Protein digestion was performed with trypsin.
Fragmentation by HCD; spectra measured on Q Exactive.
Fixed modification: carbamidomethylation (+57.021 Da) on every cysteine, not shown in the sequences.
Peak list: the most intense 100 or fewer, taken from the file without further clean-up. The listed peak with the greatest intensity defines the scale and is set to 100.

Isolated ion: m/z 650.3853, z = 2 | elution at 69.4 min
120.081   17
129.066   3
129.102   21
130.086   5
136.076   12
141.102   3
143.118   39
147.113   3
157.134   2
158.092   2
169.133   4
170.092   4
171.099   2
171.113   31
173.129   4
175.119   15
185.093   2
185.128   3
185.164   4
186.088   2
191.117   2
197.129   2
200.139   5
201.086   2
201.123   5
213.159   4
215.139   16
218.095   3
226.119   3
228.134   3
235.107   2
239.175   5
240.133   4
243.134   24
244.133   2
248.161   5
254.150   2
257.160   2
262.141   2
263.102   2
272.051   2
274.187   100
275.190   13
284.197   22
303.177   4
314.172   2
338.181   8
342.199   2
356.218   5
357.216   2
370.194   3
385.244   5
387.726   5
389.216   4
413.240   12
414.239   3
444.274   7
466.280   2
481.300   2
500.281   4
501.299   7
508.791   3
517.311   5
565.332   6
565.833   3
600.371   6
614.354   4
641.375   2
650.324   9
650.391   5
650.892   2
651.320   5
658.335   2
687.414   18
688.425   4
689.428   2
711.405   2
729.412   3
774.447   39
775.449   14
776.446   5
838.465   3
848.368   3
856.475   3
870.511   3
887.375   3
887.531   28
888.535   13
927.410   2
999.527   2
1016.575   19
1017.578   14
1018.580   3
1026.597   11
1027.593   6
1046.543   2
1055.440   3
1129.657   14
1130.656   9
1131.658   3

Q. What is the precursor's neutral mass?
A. 1298.756 Da, calculated as (m/z − 1.00728) × 2.

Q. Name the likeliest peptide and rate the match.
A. AVLELSGLKDVR, confident

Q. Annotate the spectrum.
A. [(274.187, "y2"), (774.447, "y7"), (143.118, "a2"), (171.113, "b2"), (887.531, "y8"), (243.134, "int(LE)"), (284.197, "b3"), (1016.575, "y9"), (687.414, "y6"), (215.139, "int(LE-28)"), (175.119, "y1"), (775.449, "y7+i"), (1129.657, "y10"), (1017.578, "y9+i"), (275.190, "y2+i"), (888.535, "y8+i"), (413.240, "b4"), (1130.656, "y10+i"), (565.332, "y10^2"), (517.311, "y4"), (387.726, "y7^2"), (201.123, "int(LS)"), (776.446, "y7+2i"), (385.244, "a4"), (356.218, "int(LEL)"), (500.281, "y4-17"), (389.216, "y3"), (173.129, "int(LS-28)"), (185.164, "int(VL-28)"), (213.159, "int(VL)"), (1018.580, "y9+2i"), (565.833, "y10^2+i"), (414.239, "b4+i"), (1131.658, "y10+2i"), (870.511, "y8-17"), (508.791, "y9^2"), (257.160, "y2-17"), (158.092, "y1-17"), (357.216, "int(LKD)"), (641.375, "parent-18^2")]

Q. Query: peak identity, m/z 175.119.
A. Peak at m/z 175.119, assigned y1: the last residue (R), charge 1+.